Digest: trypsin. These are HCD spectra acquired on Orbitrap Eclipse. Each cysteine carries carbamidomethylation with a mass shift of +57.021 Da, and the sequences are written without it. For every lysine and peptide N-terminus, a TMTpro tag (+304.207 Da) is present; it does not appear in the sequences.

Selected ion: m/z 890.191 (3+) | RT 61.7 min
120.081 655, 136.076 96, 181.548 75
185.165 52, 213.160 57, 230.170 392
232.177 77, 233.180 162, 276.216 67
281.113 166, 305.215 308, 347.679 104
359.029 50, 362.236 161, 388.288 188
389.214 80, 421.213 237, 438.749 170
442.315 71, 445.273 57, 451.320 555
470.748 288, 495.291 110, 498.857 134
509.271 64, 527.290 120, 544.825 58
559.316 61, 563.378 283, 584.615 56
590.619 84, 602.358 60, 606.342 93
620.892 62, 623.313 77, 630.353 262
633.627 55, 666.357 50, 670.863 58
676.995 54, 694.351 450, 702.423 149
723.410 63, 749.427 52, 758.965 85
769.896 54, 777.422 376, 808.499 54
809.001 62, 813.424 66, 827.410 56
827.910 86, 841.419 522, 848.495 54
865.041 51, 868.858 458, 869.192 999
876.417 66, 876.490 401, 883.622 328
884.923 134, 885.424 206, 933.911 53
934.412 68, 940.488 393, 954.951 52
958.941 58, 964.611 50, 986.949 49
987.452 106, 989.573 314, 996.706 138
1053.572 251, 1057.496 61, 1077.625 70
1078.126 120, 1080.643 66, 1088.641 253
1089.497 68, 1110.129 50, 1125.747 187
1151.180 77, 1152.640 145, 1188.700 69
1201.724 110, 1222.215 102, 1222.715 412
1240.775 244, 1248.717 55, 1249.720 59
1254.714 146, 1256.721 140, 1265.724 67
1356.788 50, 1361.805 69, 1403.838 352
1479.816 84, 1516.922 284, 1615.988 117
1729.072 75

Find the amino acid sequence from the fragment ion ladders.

Precursor m/z 890.191, charge 3+, neutral mass 2667.551 Da.

y series | from C-terminus | start H2O + H+ (19.018):
y1 451.320: +432.302 = K(+304.21)
y2 883.622: +432.302 = K(+304.21)
y3 996.706: +113.084 = L/I
y4 1125.747: +129.041 = E
y5 1240.775: +115.028 = D
y6 1403.838: +163.063 = Y
y7 1516.922: +113.084 = L/I
y8 1615.988: +99.066 = V
y9 1729.072: +113.084 = L/I
From the final y ion to the whole peptide (MH+): 939.49 = an unassigned stretch

b series (read from the N-terminus; start 1.007, a proton):
b1 362.236: +361.229 = G with the terminal +304.21
b2 509.271: +147.035 = M(+15.99)
b ion 623.313: +114.042 = tentatively N, or G + G
b ion 694.351: +71.038 = A
b ion 841.419: +147.068 = F
b ion 940.488: +99.069 = V
b ion 1053.572: +113.084 = L/I
b ion 1152.640: +99.068 = V
b ion 1265.724: +113.084 = L/I

Combined: GM[+15.9949](114.042 Da)AFVLVLYDELKK. These steps give only the mass of each gap. I and L are not distinguished.

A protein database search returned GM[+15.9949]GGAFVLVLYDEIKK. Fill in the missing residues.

114.042 = GG (calculated 114.043)
Its calculated mass is 2667.549 Da, and the precursor gives 2667.551.

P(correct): 99%
What each peak is: 120.081 -> imm(F); 136.076 -> imm(Y); 305.215 -> whole tag; 362.236 -> b1; 442.315 -> y2^2+; 445.273 -> b2-64; 451.320 -> y1; 498.857 -> y3^2+; 509.271 -> b2; 559.316 -> b4-64; 563.378 -> y4^2+; 620.892 -> y5^2+; 623.313 -> b4; 630.353 -> b5-64; 666.357 -> a5; 694.351 -> b5; 702.423 -> y6^2+; 758.965 -> y7^2+; 777.422 -> b6-64; 808.499 -> y8^2+; 809.001 -> y8^2+ iso1; 813.424 -> a6; 841.419 -> b6; 865.041 -> y9^2+; 868.858 -> parent-64^3+; 869.192 -> parent-64^3+ iso1; 876.490 -> b7-64; 883.622 -> y2; 940.488 -> b7; 989.573 -> b8-64; 996.706 -> y3; 1053.572 -> b8; 1080.643 -> y14^2+; 1088.641 -> b9-64; 1125.747 -> y4; 1152.640 -> b9; 1201.724 -> b10-64; 1240.775 -> y5; 1265.724 -> b10; 1403.838 -> y6; 1479.816 -> b12-64; 1516.922 -> y7; 1615.988 -> y8; 1729.072 -> y9